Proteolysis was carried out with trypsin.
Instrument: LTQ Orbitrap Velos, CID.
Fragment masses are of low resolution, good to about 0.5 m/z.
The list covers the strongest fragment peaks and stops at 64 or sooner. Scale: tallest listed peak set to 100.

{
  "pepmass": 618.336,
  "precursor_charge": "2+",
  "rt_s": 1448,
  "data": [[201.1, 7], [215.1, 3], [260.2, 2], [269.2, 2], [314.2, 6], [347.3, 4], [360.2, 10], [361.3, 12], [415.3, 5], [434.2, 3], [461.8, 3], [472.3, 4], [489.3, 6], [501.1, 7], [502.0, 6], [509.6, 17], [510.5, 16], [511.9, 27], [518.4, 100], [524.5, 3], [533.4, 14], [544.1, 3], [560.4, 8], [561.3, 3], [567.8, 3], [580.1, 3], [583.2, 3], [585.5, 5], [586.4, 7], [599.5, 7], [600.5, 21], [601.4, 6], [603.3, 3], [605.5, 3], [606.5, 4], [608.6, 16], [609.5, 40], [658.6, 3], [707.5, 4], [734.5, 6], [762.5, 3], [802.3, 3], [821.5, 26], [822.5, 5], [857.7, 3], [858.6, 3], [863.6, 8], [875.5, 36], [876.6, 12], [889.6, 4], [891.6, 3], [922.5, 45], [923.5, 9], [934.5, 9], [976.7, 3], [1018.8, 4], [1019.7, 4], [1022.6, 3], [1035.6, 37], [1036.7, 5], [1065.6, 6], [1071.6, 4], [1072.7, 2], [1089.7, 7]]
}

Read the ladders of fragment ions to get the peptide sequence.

Precursor at m/z 618.336 and 2+, hence neutral mass 1234.657 Da.

y ions read from the C-terminal end; the starting point is water plus a proton (19.018):
y2 260.2: +241.2 = tentatively K/Q + L/I, order unknown
y3 361.3: +101.1 = T
y4 489.3: +128.0 = K/Q
y5 560.4: +71.1 = A
y6 707.5: +147.1 = a gap consistent with F, or M(+15.99)
y7 821.5: +114.0 = N
y8 922.5: +101.0 = T
y9 1035.6: +113.1 = L/I
From the last y ion to the intact peptide (MH+): 200.1 = tentatively A + E, or C + P, or L/I + S, or T + V, order unknown

From the N-terminus, the b series, with one proton (1.007) as its origin:
b? 314.2: +313.2 = a stretch that the mass alone does not identify
b? 415.3: +101.1 = T
b? 875.5: +460.2 = a stretch that the mass alone does not identify
b? 1089.7: +214.2 = tentatively D + V, or L/I + T, order unknown
The gap from the last b ion to the whole peptide (MH+, less water) is 128.0, which corresponds to K/Q

Between the cleavages of b 1089.7 and y 260.2, by the precursor mass: 113.2 = L/I

Sequence with mass gaps: [200.1]LTN[147.1]A(K/Q)TL(K/Q). I and L are not distinguished.

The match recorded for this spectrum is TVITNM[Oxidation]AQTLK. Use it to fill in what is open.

200.1 Da is TV, whose residues add up to 200.116.
147.1 Da is M[Oxidation], whose residues add up to 147.035.
The peptide's calculated mass is 1234.659 Da.

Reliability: 99%
Peak annotations:
m/z 260.2: y2+
m/z 361.3: y3+
m/z 489.3: y4+
m/z 560.4: y5+
m/z 707.5: y6+
m/z 821.5: y7+
m/z 922.5: y8+
m/z 461.8: y8++
m/z 1035.6: y9+
m/z 518.4: y9++
m/z 314.2: b3+
m/z 415.3: b4+
m/z 875.5: b8+
m/z 1089.7: b10+
m/z 472.3: y4-NH3+
m/z 509.6: y9-H2O++
m/z 1071.6: b10-H2O+
m/z 609.5: parent-H2O++
m/z 561.3: y5+ iso1
m/z 822.5: y7+ iso1
m/z 876.6: b8+ iso1
m/z 923.5: y8+ iso1
m/z 1036.7: y9+ iso1